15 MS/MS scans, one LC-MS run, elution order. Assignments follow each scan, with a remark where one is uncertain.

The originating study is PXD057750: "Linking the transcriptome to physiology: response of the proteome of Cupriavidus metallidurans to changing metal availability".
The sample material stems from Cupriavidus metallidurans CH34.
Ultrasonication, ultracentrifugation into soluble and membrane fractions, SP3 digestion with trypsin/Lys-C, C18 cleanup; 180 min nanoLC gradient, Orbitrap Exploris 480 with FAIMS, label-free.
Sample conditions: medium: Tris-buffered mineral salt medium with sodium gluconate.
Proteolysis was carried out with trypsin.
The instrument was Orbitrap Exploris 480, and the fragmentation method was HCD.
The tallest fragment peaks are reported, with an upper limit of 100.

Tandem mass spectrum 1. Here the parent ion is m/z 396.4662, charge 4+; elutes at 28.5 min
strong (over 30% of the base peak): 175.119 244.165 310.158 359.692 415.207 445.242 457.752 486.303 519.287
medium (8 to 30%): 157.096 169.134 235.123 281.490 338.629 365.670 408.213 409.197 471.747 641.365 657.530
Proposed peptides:
1. VGVNHH[Carbamidomethyl]QIPVNSPK | less likely
2. VGVNH[Carbamidomethyl]HQIPVNSPK | less likely
The fragments leave the site open.
Fragment matches for the leading candidate: 157.10 -> b2 | 244.17 -> y2 | 415.21 -> b7++ | 445.24 -> y4 | 471.75 -> b8++ | 641.37 -> y6

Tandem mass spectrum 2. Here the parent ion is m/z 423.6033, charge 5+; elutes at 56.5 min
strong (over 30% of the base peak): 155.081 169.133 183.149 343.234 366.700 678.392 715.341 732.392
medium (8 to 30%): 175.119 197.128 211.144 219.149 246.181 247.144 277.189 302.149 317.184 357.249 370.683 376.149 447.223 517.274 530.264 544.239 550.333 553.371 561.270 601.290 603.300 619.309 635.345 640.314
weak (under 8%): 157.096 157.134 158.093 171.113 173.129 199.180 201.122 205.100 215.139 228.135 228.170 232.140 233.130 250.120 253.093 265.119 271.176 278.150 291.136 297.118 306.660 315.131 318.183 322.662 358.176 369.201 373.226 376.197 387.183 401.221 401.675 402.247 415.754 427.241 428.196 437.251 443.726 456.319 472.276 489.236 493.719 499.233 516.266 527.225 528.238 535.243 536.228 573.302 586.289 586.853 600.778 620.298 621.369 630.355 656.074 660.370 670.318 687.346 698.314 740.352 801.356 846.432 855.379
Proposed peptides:
1. HKN[Deamidated]GAYEIITMDHSFHGR | highly likely
PTMs: deamidation on N3; Molecular formula: C92H136N28O28S
Fragment matches: 158.09 -> y1-NH3 | 175.12 -> y1 | 232.14 -> y2 | 250.12 -> y4-NH3++ | 302.15 -> y5++ | 369.20 -> y3 | 370.68 -> y6++ | 428.20 -> y7++ | 493.72 -> y8++ | 499.23 -> y4-NH3 | 516.27 -> y4 | 535.24 -> y9-H2O++ | 544.24 -> y9++ | 600.78 -> y10++ | 603.30 -> y5 | 740.35 -> y6 | 801.36 -> b7 | 855.38 -> y7

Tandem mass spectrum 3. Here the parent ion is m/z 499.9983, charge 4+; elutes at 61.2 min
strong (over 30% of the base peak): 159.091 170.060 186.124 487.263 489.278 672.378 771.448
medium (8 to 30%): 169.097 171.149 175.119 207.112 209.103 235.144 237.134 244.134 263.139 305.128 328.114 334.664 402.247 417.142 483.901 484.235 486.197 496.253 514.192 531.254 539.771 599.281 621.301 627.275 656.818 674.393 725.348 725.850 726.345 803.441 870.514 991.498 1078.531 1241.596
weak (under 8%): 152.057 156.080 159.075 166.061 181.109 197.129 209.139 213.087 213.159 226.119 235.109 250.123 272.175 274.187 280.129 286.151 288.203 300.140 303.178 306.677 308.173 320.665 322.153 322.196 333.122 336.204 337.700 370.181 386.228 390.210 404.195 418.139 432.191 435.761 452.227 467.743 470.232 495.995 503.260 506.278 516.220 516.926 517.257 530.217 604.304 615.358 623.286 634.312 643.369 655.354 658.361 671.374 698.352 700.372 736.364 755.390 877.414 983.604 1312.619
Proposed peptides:
1. WYVVHAYSGMEK[Carbamidomethyl]SVQR | more likely than not
Fragment matches: 159.09 -> W immonium | 175.12 -> y1 | 286.15 -> y2-NH3 | 303.18 -> y2 | 308.17 -> VHA internal | 322.15 -> a2 | 336.20 -> VVH internal | 337.70 -> y5++ | 402.25 -> y3 | 467.74 -> y7++ | 483.90 -> y12+++ | 484.24 -> y12+++ isotope | 489.28 -> y4 | 496.25 -> y8++ | 516.93 -> y13+++ | 517.26 -> y13+++ isotope | 531.25 -> y9-NH3++ | 539.77 -> y9++ | 604.30 -> y15+++ | 621.30 -> y10++ | 656.82 -> y11++ | 674.39 -> y5 | 725.35 -> y12++ | 725.85 -> y12++ isotope | 803.44 -> y6 | 991.50 -> y8 | 1078.53 -> y9 | 1241.60 -> y10 | 1312.62 -> y11

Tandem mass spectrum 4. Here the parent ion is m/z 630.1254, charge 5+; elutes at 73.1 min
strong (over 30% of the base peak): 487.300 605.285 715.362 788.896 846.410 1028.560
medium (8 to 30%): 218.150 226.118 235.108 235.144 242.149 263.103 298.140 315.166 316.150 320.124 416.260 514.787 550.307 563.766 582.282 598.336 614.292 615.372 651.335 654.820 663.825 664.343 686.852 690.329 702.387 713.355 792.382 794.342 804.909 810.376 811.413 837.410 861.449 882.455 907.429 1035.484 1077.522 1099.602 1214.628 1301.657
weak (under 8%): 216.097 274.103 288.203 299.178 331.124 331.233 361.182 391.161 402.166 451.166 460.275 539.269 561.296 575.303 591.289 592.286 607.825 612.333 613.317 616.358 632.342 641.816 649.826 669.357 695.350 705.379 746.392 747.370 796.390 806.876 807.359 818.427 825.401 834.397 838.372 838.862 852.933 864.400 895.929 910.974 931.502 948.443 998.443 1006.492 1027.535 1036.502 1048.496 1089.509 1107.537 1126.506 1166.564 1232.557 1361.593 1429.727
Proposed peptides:
1. YVDGRPHSVDTVVLSTQH[Carbamidomethyl]APDISQAQIR | less likely
Fragment matches: 235.14 -> a2 | 288.20 -> y2 | 298.14 -> VDT-H2O internal | 316.15 -> VDT internal | 416.26 -> y3 | 487.30 -> y4 | 563.77 -> b10++ | 591.29 -> b5 | 598.34 -> y5-NH3 | 605.29 -> b11-H2O++ | 614.29 -> b11++ | 654.82 -> b12-H2O++ | 663.83 -> b12++ | 702.39 -> y6 | 713.36 -> b13++ | 796.39 -> y14-NH3++ | 804.91 -> y14++ | 825.40 -> b7 | 852.93 -> y15-NH3++ | 861.45 -> y15++ | 910.97 -> y16++ | 1166.56 -> b21++

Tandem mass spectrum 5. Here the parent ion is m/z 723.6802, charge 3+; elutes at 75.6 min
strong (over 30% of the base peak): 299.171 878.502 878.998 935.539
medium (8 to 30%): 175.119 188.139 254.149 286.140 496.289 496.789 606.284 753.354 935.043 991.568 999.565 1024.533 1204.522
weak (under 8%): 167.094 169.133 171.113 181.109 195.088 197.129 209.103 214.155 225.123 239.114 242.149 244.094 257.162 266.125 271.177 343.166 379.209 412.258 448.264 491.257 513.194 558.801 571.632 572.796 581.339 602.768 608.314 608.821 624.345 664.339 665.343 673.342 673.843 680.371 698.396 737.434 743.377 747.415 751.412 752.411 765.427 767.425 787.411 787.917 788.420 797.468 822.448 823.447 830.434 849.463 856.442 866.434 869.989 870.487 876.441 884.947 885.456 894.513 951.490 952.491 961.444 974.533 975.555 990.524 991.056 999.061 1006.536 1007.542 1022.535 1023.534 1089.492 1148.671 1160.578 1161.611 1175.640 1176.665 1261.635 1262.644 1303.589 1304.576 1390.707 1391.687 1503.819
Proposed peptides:
1. ASELRGESMQDVIFN[Deamidated]GSTAR | highly likely
PTMs: deamidation on N15; Molecular formula: C89H145N27O34S
Fragment matches: 175.12 -> y1 | 491.26 -> y5 | 602.77 -> b11++ | 606.28 -> y6 | 743.38 -> b7 | 753.35 -> y7 | 866.43 -> y8 | 961.44 -> b9 | 1089.49 -> b10 | 1204.52 -> b11 | 1303.59 -> b12

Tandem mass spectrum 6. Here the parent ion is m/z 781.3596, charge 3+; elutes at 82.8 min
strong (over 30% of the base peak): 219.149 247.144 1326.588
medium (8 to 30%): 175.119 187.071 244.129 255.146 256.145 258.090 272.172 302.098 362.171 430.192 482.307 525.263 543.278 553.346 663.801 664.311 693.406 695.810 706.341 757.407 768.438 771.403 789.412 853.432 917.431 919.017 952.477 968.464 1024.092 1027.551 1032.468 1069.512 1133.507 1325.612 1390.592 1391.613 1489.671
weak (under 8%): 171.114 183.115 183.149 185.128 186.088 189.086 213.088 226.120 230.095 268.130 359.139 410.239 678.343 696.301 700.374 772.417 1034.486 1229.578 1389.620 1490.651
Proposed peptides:
1. FVDADKLYPC[Carbamidomethyl]TN[Deamidated]C[Carbamidomethyl]GM[Oxidation]APLPR | almost certain
PTMs: carbamidomethylation on C10, deamidation on N12, carbamidomethylation on C13 and oxidation on M15; Molecular formula: C101H156N26O32S3
Fragment matches: 175.12 -> y1 | 187.07 -> DA internal | 219.15 -> a2 | 230.10 -> PC[Carbamidomethyl]-CO internal | 244.13 -> DK internal | 247.14 -> b2 | 255.15 -> y2-NH3 | 258.09 -> PC[Carbamidomethyl] internal | 272.17 -> y2 | 302.10 -> DAD internal | 359.14 -> PC[Carbamidomethyl]T internal | 362.17 -> b3 | 430.19 -> DADK internal | 482.31 -> y4 | 525.26 -> b9++ | 553.35 -> y5 | 693.41 -> y7-CH4SO | 700.37 -> y6 | 757.41 -> y7 | 771.40 -> b7-H2O | 789.41 -> b7 | 853.43 -> y8-CH4SO | 917.43 -> y8 | 952.48 -> b8 | 968.46 -> y9-CH4SO | 1032.47 -> y9 | 1069.51 -> y10-CH4SO | 1133.51 -> y10 | 1326.59 -> y12-CH4SO | 1390.59 -> y12

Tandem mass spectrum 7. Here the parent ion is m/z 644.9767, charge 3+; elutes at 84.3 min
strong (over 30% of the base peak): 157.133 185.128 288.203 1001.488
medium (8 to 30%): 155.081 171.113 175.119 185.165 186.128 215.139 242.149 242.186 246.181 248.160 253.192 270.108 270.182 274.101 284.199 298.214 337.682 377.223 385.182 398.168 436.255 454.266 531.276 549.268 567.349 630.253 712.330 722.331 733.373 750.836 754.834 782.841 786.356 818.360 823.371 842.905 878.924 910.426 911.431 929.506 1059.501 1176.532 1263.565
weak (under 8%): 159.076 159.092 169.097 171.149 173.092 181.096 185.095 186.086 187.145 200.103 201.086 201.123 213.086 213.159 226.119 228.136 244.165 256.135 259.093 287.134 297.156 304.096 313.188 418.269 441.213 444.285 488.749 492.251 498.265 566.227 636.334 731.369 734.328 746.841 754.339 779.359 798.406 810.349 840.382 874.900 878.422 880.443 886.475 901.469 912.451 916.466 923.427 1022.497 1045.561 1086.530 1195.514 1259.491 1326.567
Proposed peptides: no confident match

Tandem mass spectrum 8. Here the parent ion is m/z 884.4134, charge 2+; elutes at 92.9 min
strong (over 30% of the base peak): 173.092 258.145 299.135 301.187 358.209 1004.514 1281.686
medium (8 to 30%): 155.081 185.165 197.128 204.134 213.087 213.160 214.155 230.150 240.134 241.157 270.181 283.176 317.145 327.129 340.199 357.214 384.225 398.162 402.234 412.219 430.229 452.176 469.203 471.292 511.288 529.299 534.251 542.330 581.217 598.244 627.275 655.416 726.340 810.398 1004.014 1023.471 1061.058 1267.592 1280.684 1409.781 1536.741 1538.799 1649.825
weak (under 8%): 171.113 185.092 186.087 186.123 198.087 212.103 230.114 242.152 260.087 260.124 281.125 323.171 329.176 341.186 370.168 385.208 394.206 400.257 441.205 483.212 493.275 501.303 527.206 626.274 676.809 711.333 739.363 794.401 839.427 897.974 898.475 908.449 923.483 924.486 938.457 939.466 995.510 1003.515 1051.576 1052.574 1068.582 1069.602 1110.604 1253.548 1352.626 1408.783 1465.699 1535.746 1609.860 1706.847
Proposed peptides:
1. QLSGDPFN[Deamidated]NFISANDK | about even
2. QLSGDPFNN[Deamidated]FISANDK | less likely
The fragments leave the site open.
Fragment matches for the leading candidate: 214.16 -> a2 | 242.15 -> b2 | 301.19 -> a3 | 329.18 -> b3 | 483.21 -> b5-H2O | 534.25 -> y5 | 794.40 -> y7 | 908.45 -> y8 | 1023.47 -> y9 | 1267.59 -> y11

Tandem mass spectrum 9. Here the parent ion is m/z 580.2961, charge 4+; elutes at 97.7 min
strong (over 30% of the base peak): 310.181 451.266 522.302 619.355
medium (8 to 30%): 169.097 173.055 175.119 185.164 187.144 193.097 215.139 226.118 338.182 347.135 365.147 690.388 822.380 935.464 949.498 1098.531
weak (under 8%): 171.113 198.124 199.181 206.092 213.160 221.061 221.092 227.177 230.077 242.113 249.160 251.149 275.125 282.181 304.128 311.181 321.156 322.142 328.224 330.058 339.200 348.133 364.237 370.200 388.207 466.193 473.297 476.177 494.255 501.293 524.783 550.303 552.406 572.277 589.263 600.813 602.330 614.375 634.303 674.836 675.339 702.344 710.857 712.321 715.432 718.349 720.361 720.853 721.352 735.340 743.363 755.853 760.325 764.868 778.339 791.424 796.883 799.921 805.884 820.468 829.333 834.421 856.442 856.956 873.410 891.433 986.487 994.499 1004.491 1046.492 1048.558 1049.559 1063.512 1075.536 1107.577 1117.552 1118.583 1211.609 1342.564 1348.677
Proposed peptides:
1. GDGYTILIHHIGM[Dioxidation]STAPALYR | highly likely
PTMs: dioxidation on M13; Molecular formula: C103H160N28O31S
Fragment matches: 169.10 -> AP internal | 171.11 -> IG internal | 173.06 -> b2 | 175.12 -> y1 | 187.14 -> TI-CO internal | 193.10 -> GY-CO internal | 199.18 -> IL-CO internal | 215.14 -> TI internal | 221.06 -> GM[Dioxidation] internal | 221.09 -> GY internal | 227.18 -> IL internal | 230.08 -> b3 | 251.15 -> IH internal | 275.13 -> HH internal | 282.18 -> PAL internal | 304.13 -> GYT-H2O internal | 310.18 -> y5++ | 321.16 -> y2-NH3 | 322.14 -> GYT internal | 328.22 -> TIL internal | 338.18 -> y2 | 364.24 -> LIH internal | 388.21 -> IHH internal | 451.27 -> y3 | 476.18 -> b5-H2O | 501.29 -> LIHH internal | 522.30 -> y4 | 589.26 -> b6-H2O | 602.33 -> y5-NH3 | 619.36 -> y5 | 674.84 -> y12++ | 675.34 -> y12++ isotope | 690.39 -> y6 | 702.34 -> b7-H2O | 720.36 -> b7 | 720.85 -> b13++ | 721.35 -> b13++ isotope | 743.36 -> y13++ | 799.92 -> y14++ | 805.88 -> b15-H2O++ | 856.44 -> y15++ | 1063.51 -> b20-H2O++ | 1098.53 -> y10 | 1211.61 -> y11 | 1348.68 -> y12

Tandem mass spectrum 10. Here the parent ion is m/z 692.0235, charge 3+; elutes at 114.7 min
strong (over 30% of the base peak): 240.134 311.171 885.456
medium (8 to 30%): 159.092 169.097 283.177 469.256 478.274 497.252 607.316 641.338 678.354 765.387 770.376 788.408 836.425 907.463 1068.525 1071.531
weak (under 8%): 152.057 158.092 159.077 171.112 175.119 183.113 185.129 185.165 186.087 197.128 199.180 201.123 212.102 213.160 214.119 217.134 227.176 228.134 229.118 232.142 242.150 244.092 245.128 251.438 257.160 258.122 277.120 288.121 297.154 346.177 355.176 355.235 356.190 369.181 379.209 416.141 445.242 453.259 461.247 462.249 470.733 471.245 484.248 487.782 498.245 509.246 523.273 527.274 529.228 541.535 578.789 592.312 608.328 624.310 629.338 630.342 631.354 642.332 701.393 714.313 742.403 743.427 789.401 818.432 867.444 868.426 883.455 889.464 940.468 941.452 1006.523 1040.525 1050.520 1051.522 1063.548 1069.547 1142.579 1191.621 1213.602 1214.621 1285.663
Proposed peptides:
1. LLQDN[Deamidated]GQIGAGVAASAEVFGR | highly likely
PTMs: deamidation on N5; Molecular formula: C89H144N26O31
Fragment matches: 158.09 -> y1-NH3 | 175.12 -> y1 | 186.09 -> GAG internal | 199.18 -> a2 | 227.18 -> b2 | 228.13 -> AGV internal | 232.14 -> y2 | 242.15 -> IGA internal | 288.12 -> SAE internal | 355.24 -> b3 | 356.19 -> GQIG internal | 379.21 -> y3 | 416.14 -> QDN[Deamidated]G internal | 461.25 -> y4-NH3 | 478.27 -> y4 | 523.27 -> y11-H2O++ | 607.32 -> y5 | 624.31 -> b6-H2O | 678.35 -> y6 | 765.39 -> y7 | 770.38 -> b7 | 836.43 -> y8 | 883.46 -> b8 | 889.46 -> y9-H2O | 907.46 -> y9 | 940.47 -> b9 | 1006.52 -> y10 | 1050.52 -> b11-H2O | 1051.52 -> b11-NH3 | 1063.55 -> y11 | 1068.53 -> b11 | 1191.62 -> y13

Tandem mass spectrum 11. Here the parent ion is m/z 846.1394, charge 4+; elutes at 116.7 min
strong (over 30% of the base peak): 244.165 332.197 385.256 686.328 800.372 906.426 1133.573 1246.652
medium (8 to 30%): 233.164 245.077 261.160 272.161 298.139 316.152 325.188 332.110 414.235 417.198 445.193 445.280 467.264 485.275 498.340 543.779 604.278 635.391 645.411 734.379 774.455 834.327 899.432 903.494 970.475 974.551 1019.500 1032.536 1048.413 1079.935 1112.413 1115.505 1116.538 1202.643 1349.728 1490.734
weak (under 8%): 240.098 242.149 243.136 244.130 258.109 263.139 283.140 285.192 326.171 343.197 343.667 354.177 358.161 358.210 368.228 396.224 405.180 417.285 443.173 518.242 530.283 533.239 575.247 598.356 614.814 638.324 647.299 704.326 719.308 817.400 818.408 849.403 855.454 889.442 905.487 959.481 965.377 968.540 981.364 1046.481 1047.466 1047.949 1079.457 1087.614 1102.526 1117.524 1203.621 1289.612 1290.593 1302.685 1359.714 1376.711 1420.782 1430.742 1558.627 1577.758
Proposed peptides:
1. AGALTAIEQINAAGGAN[Deamidated]GNKFEAVMM[Oxidation]DDAC[Carbamidomethyl]EPK | more likely than not
2. AGALTAIEQINAAGGANGN[Deamidated]KFEAVMM[Oxidation]DDAC[Carbamidomethyl]EPK | less likely
3. AGALTAIEQIN[Deamidated]AAGGANGNKFEAVMM[Oxidation]DDAC[Carbamidomethyl]EPK | less likely
Fragment matches for the leading candidate: 244.17 -> y2 | 396.22 -> b5-H2O | 414.24 -> b5 | 467.26 -> b6-H2O | 485.28 -> b6 | 533.24 -> y4 | 598.36 -> b7 | 604.28 -> y5 | 719.31 -> y6 | 834.33 -> y7 | 855.45 -> b9 | 968.54 -> b10 | 981.36 -> y8 | 1048.41 -> y9-CH4SO | 1079.46 -> y20++ | 1112.41 -> y9 | 1558.63 -> y13

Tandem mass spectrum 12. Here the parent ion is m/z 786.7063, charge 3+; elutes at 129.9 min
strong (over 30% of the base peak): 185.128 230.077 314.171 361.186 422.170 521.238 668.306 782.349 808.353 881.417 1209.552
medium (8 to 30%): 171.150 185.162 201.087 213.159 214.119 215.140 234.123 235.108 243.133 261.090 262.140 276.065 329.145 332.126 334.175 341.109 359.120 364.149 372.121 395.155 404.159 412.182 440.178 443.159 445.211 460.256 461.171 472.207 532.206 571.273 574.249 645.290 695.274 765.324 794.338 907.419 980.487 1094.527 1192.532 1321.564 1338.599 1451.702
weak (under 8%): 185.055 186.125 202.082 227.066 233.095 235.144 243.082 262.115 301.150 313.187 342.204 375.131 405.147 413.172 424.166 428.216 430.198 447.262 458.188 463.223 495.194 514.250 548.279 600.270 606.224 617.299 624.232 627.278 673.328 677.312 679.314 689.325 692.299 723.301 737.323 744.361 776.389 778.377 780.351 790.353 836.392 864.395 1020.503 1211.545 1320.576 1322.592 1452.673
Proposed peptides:
1. LAEMEAYVLEN[Deamidated]NVVNFVC[Carbamidomethyl]DK | highly likely
2. LAEMEAYVLENN[Deamidated]VVNFVC[Carbamidomethyl]DK | less likely
The fragments leave the site open.
PTMs: deamidation on N11 and carbamidomethylation on C18; Molecular formula: C103H160N24O35S2
Fragment matches for the leading candidate: 185.13 -> b2 | 185.16 -> VL-CO internal | 186.13 -> NV-CO internal | 201.09 -> AE internal | 202.08 -> N[Deamidated]N-CO internal | 213.16 -> VL internal | 214.12 -> NV internal | 215.14 -> LE-CO internal | 230.08 -> N[Deamidated]N internal | 233.10 -> EM-CO internal | 235.11 -> AY internal | 243.13 -> LE internal | 261.09 -> EM internal | 262.14 -> y2 | 276.07 -> C[Carbamidomethyl]D internal | 313.19 -> NVV internal | 314.17 -> b3 | 329.15 -> N[Deamidated]NV internal | 332.13 -> AEM internal | 334.18 -> AYV internal | 341.11 -> EN[Deamidated]N-H2O internal | 342.20 -> VLE internal | 359.12 -> EN[Deamidated]N internal | 361.19 -> VNF internal | 364.15 -> EAY internal | 375.13 -> VC[Carbamidomethyl]D internal | 404.16 -> y3-H2O | 405.15 -> y3-NH3 | 422.17 -> y3 | 428.22 -> N[Deamidated]NVV internal | 445.21 -> b4 | 447.26 -> AYVL internal | 458.19 -> EN[Deamidated]NV internal | 460.26 -> VVNF internal | 461.17 -> AEME internal | 472.21 -> LEN[Deamidated]N internal | 495.19 -> MEAY internal | 521.24 -> y4 | 574.25 -> b5 | 617.30 -> a6 | 627.28 -> b6-H2O | 645.29 -> b6 | 668.31 -> y5 | 765.32 -> y6-NH3 | 782.35 -> y6 | 808.35 -> b7 | 864.40 -> y7-NH3 | 881.42 -> y7 | 907.42 -> b8 | 980.49 -> y8 | 1020.50 -> b9 | 1094.53 -> y9 | 1192.53 -> y10-NH3 | 1209.55 -> y10 | 1320.58 -> y11-H2O | 1321.56 -> y11-NH3 | 1338.60 -> y11

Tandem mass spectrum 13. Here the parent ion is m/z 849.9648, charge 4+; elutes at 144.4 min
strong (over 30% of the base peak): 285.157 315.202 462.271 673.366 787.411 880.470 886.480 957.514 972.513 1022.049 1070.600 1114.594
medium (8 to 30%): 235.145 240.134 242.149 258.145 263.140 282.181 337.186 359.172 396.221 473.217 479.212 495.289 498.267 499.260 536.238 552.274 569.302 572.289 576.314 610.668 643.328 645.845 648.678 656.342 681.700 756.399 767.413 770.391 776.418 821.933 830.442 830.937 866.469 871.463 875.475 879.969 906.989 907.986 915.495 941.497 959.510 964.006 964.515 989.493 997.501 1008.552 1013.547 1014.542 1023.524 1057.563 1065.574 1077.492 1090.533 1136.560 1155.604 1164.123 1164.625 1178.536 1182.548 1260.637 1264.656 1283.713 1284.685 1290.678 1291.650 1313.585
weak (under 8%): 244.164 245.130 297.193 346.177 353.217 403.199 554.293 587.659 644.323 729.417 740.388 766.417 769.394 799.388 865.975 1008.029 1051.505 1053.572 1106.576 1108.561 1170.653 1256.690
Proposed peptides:
1. [Carbamidomethyl]-LSYDPIKDFKPIANVANVANVIAVNPNFPAK | about even
2. LSYDPIK[Carbamidomethyl]DFKPIANVANVANVIAVNPNFPAK | less likely
The fragments leave the site open.
Fragment matches for the leading candidate: 240.13 -> b2-H2O | 245.13 -> FP internal | 258.15 -> b2 | 282.18 -> PIA internal | 285.16 -> ANV internal | 297.19 -> y3-H2O | 315.20 -> y3 | 337.19 -> y6++ | 359.17 -> PNF internal | 396.22 -> PIAN internal | 403.20 -> b3-H2O | 462.27 -> y4 | 473.22 -> NPNF internal | 495.29 -> PIANV internal | 536.24 -> b4 | 576.31 -> y5 | 610.67 -> b16+++ | 648.68 -> b17+++ | 656.34 -> y6-NH3 | 673.37 -> y6 | 681.70 -> b18+++ | 770.39 -> y7-NH3 | 776.42 -> b21+++ | 787.41 -> y7 | 821.93 -> b14-NH3++ | 830.44 -> b14++ | 830.94 -> b14++ isotope | 871.46 -> b15-NH3++ | 879.97 -> b15++ | 880.47 -> b15++ isotope | 886.48 -> y8 | 906.99 -> b16-NH3++ | 915.50 -> b16++ | 957.51 -> y9 | 964.01 -> b17-NH3++ | 964.52 -> b17-NH3++ isotope | 972.51 -> b17++ | 989.49 -> b8 | 1013.55 -> b18-NH3++ | 1022.05 -> b18++ | 1053.57 -> y10-NH3 | 1057.56 -> b19++ | 1070.60 -> y10 | 1108.56 -> a9 | 1114.59 -> b20++ | 1136.56 -> b9 | 1155.60 -> b21-NH3++ | 1164.12 -> b21++ | 1164.63 -> b21++ isotope | 1264.66 -> b10 | 1283.71 -> y12

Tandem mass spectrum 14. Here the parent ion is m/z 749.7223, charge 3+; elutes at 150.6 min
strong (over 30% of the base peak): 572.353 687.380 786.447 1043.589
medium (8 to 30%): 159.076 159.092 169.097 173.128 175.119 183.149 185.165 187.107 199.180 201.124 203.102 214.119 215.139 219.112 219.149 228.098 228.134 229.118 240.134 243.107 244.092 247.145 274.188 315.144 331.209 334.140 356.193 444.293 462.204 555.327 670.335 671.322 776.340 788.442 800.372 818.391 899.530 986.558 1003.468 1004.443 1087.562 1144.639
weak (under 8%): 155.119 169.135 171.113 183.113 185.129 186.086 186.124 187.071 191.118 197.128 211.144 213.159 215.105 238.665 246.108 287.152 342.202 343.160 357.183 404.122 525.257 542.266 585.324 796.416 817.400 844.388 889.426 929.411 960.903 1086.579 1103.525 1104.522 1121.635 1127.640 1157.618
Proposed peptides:
1. LNQWQFADVTGSLVDQLGVR as its M+1 isotope | more likely than not
2. LNQWQ[Deamidated]FADVTGSLVDQLGVR | less likely
A deamidated peptide is hard to tell from a heavier isotope of the unmodified one.
Fragment matches for the leading candidate: 159.08 -> TG internal | 159.09 -> W immonium | 171.11 -> LG internal | 173.13 -> VT-CO internal | 175.12 -> y1 | 183.11 -> VT-H2O internal | 185.17 -> LV-CO internal | 187.07 -> AD internal | 187.11 -> DV-CO internal | 191.12 -> FA-CO internal | 201.12 -> VT internal | 213.16 -> LV internal | 215.11 -> DV internal | 219.11 -> FA internal | 228.10 -> TGS-H2O internal | 228.13 -> b2 | 243.11 -> NQ internal | 244.09 -> DQ internal | 246.11 -> TGS internal | 274.19 -> y2 | 287.15 -> QW-CO internal | 315.14 -> QW internal | 331.21 -> y3 | 334.14 -> FAD internal | 343.16 -> VDQ internal | 356.19 -> b3 | 444.29 -> y4 | 555.33 -> y5-NH3 | 572.35 -> y5 | 670.34 -> b5 | 687.38 -> y6 | 786.45 -> y7 | 800.37 -> b6-NH3 | 817.40 -> b6 | 899.53 -> y8 | 986.56 -> y9 | 1003.47 -> b8 | 1043.59 -> y10 | 1144.64 -> y11

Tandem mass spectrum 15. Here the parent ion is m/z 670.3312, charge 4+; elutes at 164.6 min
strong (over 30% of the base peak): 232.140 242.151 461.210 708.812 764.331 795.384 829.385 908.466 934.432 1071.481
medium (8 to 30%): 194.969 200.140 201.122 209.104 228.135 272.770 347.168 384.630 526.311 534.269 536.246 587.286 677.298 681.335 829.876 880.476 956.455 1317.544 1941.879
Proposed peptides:
1. AHPDIFNILLQVMDHGSLTDNN[Deamidated]GR | almost certain
PTMs: deamidation on N22; Molecular formula: C115H180N34O38S
Fragment matches: 200.14 -> NI-CO internal | 201.12 -> SL internal | 209.10 -> b2 | 228.14 -> NI internal | 232.14 -> y2 | 242.15 -> LQ internal | 347.17 -> y3 | 461.21 -> y4 | 534.27 -> b5 | 536.25 -> y10++ | 587.29 -> PDIFN internal | 681.34 -> b6 | 708.81 -> y13++ | 764.33 -> y14-NH3++ | 795.38 -> b7 | 829.39 -> y15++ | 908.47 -> b8 | 934.43 -> y9 | 1071.48 -> y10 | 1317.54 -> y12